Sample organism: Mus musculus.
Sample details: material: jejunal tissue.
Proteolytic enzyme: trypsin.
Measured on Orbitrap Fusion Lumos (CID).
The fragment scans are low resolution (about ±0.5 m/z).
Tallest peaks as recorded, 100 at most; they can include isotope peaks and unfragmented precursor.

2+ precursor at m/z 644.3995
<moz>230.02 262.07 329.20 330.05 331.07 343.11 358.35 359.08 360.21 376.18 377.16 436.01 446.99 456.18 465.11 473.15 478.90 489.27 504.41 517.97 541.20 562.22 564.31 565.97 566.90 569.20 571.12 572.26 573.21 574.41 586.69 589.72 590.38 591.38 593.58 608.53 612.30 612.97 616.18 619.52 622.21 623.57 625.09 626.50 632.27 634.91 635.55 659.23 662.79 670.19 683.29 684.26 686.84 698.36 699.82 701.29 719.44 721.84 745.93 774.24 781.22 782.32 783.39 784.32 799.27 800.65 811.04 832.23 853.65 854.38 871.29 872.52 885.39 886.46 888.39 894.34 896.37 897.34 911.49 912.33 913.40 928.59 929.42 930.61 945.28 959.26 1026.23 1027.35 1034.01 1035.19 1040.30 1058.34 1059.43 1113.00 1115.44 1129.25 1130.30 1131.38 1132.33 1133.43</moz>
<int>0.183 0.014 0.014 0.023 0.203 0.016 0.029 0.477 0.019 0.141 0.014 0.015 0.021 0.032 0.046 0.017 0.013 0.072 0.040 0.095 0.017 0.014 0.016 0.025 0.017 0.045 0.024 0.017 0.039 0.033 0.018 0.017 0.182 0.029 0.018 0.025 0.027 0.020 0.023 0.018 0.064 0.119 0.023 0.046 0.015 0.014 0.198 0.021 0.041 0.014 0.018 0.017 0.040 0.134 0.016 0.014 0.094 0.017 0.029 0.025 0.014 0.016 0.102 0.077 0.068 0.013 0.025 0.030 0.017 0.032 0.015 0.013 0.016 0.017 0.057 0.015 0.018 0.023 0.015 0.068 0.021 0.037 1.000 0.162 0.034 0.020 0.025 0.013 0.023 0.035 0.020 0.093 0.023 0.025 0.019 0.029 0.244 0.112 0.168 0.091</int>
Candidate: [+229.1629]-EPLETLK[+229.1629] 99%
Elemental formula: C53[13C]8H104N10[15N]2O17
Calculated mass: 1286.7851 Da
Bonds covered: 6 of 6
Observed mass: 1286.784 Da
Order not fixed by the main ion series: none
Fragment matches: a1 331.07; b1 359.08; b1 M+1 360.21; y1 376.18; y1 M+1 377.16; b2 456.18; y2 489.27; b3 569.20; y3-NH3 573.21; y3 590.38; y3 M+1 591.38; precursor-H2O^2 635.55; b4 698.36; y4 719.44; b5 799.27; y6 929.42; y6 M+1 930.61